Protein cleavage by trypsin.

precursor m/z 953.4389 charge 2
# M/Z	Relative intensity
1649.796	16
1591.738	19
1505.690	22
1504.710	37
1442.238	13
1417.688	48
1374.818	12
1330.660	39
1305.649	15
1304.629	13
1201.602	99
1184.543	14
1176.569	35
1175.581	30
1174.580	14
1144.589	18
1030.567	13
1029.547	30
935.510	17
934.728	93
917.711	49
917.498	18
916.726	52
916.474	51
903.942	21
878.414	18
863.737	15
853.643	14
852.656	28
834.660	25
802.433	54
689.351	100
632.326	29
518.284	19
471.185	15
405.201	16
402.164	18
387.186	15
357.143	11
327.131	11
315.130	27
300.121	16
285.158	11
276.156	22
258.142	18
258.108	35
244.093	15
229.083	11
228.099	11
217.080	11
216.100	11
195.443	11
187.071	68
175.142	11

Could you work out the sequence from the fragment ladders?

The precursor, m/z 953.4389 with charge state 2+, has neutral mass 1904.863 Da.

Series: y; read from: C-terminus; start: water plus a proton (19.018):
y2 276.156: +257.138 = a gap that may be E + K, or R + T (this step gives no order)
y3 405.201: +129.045 = E
y4 518.284: +113.083 = L/I
y5 632.326: +114.042 = N
y6 689.351: +57.025 = G
y7 802.433: +113.082 = L/I
y8 916.474: +114.041 = N
y9 1029.547: +113.073 = L/I
y10 1144.589: +115.042 = D
y11 1201.602: +57.013 = G
y12 1330.660: +129.058 = E
y13 1417.688: +87.028 = S
y14 1504.710: +87.022 = S
y15 1591.738: +87.028 = S
Gap from the last y ion to MH+: 314.13 = a gap that may be Q + W (this step gives no order)

b ions, from the N-terminus, starting at a proton (1.007):
b ion 187.071: +186.064 = a gap that may be W, or A + D, or E + G (this step gives no order)
b ion 258.108: +71.037 = A
b ion 315.130: +57.022 = G
b ion 402.164: +87.034 = S

These steps get as far as <gap 186.064>AGSSSEGDLNLGNLE<gap 257.138>, leaving the gaps open. I and L are not distinguished.

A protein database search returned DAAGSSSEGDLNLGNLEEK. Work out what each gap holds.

186.064 = DA (calculated 186.064)
257.138 = EK (calculated 257.138)
Whole peptide: calculated 1904.860 Da, measured 1904.863.

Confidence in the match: near certain, 99%
Assigned peaks: y2 (276.156), y3 (405.201), y4 (518.284), y5 (632.326), y6 (689.351), y7 (802.433), y8 (916.474), y9 (1029.547), y10 (1144.589), y11 (1201.602), y12 (1330.660), y13 (1417.688), y14 (1504.710), y15 (1591.738), b2 (187.071), b3 (258.108), b4 (315.130), b5 (402.164), y2-18 (258.142), y3-18 (387.186), b6-18 (471.185), int(AGS) (216.100), int(SE) (217.080), int(NLG) (285.158)